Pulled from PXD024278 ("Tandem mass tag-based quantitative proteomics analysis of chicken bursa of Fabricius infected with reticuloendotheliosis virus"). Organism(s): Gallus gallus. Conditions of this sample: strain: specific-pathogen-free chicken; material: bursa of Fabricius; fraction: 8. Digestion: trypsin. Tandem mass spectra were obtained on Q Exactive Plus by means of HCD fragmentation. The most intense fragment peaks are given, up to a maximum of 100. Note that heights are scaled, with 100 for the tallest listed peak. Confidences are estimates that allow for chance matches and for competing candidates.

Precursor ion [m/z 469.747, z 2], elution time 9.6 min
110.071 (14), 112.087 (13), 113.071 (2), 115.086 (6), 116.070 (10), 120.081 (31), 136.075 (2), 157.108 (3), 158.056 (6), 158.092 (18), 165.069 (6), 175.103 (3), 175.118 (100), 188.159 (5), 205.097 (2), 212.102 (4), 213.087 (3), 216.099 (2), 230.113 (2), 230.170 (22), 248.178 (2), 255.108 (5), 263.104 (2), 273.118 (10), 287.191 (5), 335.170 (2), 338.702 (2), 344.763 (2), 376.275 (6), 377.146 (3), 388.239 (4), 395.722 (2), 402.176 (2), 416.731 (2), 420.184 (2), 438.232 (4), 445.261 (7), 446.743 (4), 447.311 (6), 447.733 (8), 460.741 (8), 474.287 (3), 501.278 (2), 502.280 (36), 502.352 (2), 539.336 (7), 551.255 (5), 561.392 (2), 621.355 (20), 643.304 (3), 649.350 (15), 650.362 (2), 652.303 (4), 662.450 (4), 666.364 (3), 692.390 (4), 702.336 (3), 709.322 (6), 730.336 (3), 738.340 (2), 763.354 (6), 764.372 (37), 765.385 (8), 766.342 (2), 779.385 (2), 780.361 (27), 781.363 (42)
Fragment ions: 112.087 [imm R-NH3]; 120.081 [imm F]; 157.108 [y_1-H2O]; 158.092 [y_1-NH3]; 175.118 [y_1]; 205.097 [internal-GF]; 216.099 [internal-TGG]; 230.170 [intact tag]; 263.104 [internal-FD]; 273.118 [y_2-NH3]; 287.191 [b_1]; 377.146 [internal-GGFD]; 388.239 [b_2]; 420.184 [y_3-NH3]; 445.261 [b_3]; 460.741 [p-H2O++]; 474.287 [a_4]; 502.280 [b_4]; 551.255 [y_5]; 621.355 [a_5]; 649.350 [b_5]; 652.303 [y_6]; 764.372 [b_6]
Peptide: [TMT6plex]-GTGGFDR [98%]
Modifications: a TMT 6/10/11-plex tag on the N-terminus; Formula: C37[13C]4H64N11[15N]O13; Monoisotopic mass: 937.4820 Da; Share of listed intensity explained: 59%; Bonds covered: 6 of 6; Protein match: Spen family transcriptional repressor (A0A8V0YYC6); Protein positions: 155-161; Neutral mass: 937.479 Da